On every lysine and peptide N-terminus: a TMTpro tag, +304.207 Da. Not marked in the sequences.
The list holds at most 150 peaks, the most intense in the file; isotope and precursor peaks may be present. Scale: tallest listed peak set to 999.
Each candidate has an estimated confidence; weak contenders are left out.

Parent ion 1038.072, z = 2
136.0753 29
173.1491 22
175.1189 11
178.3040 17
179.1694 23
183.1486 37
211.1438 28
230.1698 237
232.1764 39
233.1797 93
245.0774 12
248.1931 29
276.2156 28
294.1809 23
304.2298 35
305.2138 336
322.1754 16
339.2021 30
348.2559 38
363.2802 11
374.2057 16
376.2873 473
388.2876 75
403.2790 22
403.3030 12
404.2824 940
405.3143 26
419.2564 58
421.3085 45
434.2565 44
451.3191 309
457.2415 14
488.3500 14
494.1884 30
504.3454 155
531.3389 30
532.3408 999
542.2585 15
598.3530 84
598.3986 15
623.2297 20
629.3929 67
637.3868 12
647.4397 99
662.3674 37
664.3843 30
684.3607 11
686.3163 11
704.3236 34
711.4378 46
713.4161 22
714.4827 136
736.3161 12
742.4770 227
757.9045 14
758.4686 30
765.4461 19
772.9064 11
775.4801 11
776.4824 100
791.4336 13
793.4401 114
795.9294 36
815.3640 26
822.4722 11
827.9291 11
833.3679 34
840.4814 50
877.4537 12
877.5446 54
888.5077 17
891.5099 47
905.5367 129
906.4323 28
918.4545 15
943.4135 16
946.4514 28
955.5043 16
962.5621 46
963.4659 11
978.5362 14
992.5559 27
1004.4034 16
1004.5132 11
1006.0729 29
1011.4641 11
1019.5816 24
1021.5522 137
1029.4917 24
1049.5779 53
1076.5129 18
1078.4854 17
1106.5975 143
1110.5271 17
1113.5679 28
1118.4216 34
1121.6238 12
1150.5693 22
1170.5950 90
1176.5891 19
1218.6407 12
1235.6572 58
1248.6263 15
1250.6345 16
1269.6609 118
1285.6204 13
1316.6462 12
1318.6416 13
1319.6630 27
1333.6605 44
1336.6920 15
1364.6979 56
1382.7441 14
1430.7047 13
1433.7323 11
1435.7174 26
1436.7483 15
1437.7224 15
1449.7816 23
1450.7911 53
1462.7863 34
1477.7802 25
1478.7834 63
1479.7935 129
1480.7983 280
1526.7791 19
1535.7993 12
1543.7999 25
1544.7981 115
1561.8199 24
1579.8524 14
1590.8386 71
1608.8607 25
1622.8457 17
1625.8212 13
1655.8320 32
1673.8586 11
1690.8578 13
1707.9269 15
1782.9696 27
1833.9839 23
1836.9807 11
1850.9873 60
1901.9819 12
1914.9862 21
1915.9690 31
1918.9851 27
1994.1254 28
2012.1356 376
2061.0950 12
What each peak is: 532.3408 is b2 | 404.2824 is b1 | 376.2873 is a1 | 305.2138 is cleaved tag | 451.3191 is y1 | 742.4770 is b4 | 504.3454 is a2 | 1106.5975 is y8-CH4SO | 714.4827 is a4 | 905.5367 is b5 | 1479.7935 is y11-CH4SO | 1269.6609 is y9-CH4SO | 776.4824 is y4-CH4SO | 647.4397 is y3-CH4SO | 1170.5950 is y8 | 598.3530 is y2 | 629.3929 is b3 | 1235.6572 is b9 | 1364.6979 is b10 | 877.5446 is a5 | 1049.5779 is y7-CH4SO | 840.4814 is y4 | 891.5099 is y5-CH4SO | 962.5621 is b6 | 711.4378 is y3 | 1333.6605 is y9 | 183.1486 is internal-PI-CO | 339.2021 is internal-QPI | 136.0753 is imm. Y | 1006.0729 is parent-CH4SO^2 | 211.1438 is internal-PI | 1113.5679 is y7 | 992.5559 is y6-CH4SO | 1477.7802 is b11 | 1543.7999 is y11 | 1019.5816 is b7 | 1449.7816 is a11 | 1526.7791 is y11-NH3 | 888.5077 is b5-NH3 | 374.2057 is internal-PIY | 955.5043 is y5 | 1382.7441 is y10-CH4SO | 1218.6407 is b9-NH3 | 245.0774 is internal-N(+0.98)E | 822.4722 is y4-H2O
Ranking:
1. VQPIYGGTN(+0.98)EIM(+15.99)K	98%
Modifications: deamidation on N9 and oxidation on M12
Molecular formula: C80[13C]14H153N17[15N]4O28S
Theoretical neutral mass: 2074.1266 Da
Bond coverage: 12 of 12
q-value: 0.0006
Protein match: Long-chain specific acyl-CoA dehydrogenase, mitochondrial (Acadl, P51174)
Residues: 407-419
Neutral mass: 2074.129 Da

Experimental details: In terms of species, the sample is from Mus musculus. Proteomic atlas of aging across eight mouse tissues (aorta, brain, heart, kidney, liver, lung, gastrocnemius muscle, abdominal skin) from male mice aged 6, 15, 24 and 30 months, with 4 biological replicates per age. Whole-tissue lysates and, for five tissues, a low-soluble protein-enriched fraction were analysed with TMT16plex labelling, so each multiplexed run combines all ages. Conditions of this sample: strain: C57BL/6J; genotype: wild type; mixed in run: ages 6, 15, 24 and 30 months. For digestion, trypsin was used. The spectra were recorded on Orbitrap Fusion Lumos.